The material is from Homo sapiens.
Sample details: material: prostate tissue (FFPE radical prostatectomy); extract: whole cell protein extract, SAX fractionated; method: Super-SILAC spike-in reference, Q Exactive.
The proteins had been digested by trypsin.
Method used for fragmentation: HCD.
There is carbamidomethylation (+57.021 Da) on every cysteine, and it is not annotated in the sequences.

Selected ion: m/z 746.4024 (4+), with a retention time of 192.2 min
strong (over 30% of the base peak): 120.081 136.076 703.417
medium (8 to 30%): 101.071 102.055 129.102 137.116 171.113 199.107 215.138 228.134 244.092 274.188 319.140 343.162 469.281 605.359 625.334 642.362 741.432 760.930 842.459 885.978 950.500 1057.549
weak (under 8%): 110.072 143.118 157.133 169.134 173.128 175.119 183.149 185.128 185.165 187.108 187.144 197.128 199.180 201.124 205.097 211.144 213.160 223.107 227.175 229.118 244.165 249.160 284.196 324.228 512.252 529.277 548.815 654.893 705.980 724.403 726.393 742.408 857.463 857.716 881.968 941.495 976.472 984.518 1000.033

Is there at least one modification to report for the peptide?
No modification to report.

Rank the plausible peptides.
FGNPLLVQDVESYDPVLNPVLNREVR
How sure: 0.99

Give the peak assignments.
101.07,immonium Q
102.06,immonium E
120.08,immonium F
136.08,immonium Y
169.13,internal PV-CO
175.12,y1
183.15,internal PL-CO
185.17,internal LV-CO
197.13,internal PV
199.18,internal LL-CO
201.12,internal VE-CO
205.10,b2
211.14,internal PL
213.16,internal LV
227.18,internal LL
228.13,internal VQ
229.12,internal VE
244.09,internal QD
274.19,y2
319.14,b3
324.23,internal PLL
343.16,internal VQD
469.28,y12³⁺
512.25,b5-NH3
529.28,b5
548.82,y9²⁺
605.36,y10²⁺
625.33,b6-NH3
642.36,b6
654.89,y11²⁺
703.42,y12²⁺
724.40,b7-NH3
741.43,b7
760.93,y13²⁺
842.46,y14²⁺
885.98,y15²⁺
941.50,y16-H2O²⁺
950.50,y16²⁺
984.52,b9
1000.03,y17²⁺
1057.55,y18²⁺

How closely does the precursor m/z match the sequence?
Calculated m/z 746.3975 implies an error of +6.5 ppm.